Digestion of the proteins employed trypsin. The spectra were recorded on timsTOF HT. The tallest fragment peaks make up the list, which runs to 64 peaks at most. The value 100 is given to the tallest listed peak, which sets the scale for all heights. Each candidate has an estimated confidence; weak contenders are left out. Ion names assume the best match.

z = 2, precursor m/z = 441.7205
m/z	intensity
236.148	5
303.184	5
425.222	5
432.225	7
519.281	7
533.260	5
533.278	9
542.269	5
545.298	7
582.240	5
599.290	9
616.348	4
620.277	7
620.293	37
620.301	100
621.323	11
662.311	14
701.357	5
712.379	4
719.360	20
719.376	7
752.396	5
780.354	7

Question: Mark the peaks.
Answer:
y5: 620.301
y6: 719.360
y3: 432.225
y4: 533.260
y6-H2O: 701.357

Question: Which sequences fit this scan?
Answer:
1) YVSTEQR (prob. 98%)

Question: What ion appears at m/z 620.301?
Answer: m/z 620.301 = y5; the last 5 residues (STEQR), charge 1+.

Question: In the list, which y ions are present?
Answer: y3, y4, y5 and y6.

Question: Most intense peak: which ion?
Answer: m/z 620.301 represents y5, namely the last 5 residues (STEQR), charge 1+.